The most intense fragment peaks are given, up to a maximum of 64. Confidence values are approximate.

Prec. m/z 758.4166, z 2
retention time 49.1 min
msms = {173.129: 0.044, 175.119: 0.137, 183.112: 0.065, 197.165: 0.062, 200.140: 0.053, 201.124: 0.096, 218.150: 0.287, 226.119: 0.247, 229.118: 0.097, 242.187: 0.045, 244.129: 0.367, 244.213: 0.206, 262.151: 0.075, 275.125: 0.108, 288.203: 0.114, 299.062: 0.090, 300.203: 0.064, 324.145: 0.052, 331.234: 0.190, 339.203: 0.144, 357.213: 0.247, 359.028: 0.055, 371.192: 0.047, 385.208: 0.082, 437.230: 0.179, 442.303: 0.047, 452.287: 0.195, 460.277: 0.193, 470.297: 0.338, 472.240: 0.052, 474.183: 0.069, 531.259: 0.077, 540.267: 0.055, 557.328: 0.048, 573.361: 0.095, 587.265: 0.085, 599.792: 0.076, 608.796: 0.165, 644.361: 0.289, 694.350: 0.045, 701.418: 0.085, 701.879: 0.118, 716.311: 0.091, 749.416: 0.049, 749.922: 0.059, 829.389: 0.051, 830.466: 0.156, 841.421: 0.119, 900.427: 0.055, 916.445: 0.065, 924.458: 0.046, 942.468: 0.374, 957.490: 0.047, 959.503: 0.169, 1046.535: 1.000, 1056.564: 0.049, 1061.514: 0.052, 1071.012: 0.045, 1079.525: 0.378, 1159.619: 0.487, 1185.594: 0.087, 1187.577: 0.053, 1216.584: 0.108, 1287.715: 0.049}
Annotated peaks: 218.15 is y2, 331.23 is y3, 460.28 is y4, 573.36 is y5, 701.42 is y6, 830.47 is y7, 959.50 is y8, 1046.54 is y9, 1159.62 is y10, 1287.72 is y11, 644.36 is y11^2, 701.88 is y12^2, 229.12 is b2, 357.21 is b3, 470.30 is b4, 557.33 is b5, 472.24 is b8^2, 1056.56 is b9, 1185.59 is b10, 200.14 is y2-H2O, 339.20 is b3-H2O, 452.29 is b4-H2O, 201.12 is a2, 442.30 is a4, 749.42 is precursor-H2O^2, 242.19 is internal KL, 244.13 is internal DK, 371.19 is internal EQI, 474.18 is internal SEEQ, 749.92 is precursor-H2O^2 13C
Candidates, best first: {"IDKLSEEQIELAK": "firm, 99%"}
PTMs: none; Monoisotopic mass: 1514.8192 Da; Cleavages seen: 11 of 12; From protein: Uncharacterized protein (EHI_083620, C4M946); Position in protein: 1007-1019; Precursor neutral mass: 1514.819 Da

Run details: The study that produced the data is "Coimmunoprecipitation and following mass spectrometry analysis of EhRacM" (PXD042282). The analysed material came from Entamoeba histolytica HM-1:IMSS. Recorded for this sample: strain: HM-1:IMSS; material: trophozoites; genotype: empty vector (pEhEx-HA mock); treatment: DSP crosslinking; medium: BIS medium; extract: anti-HA co-immunoprecipitation eluate. The peptides result from digestion with trypsin. Instrument | Orbitrap Fusion Lumos.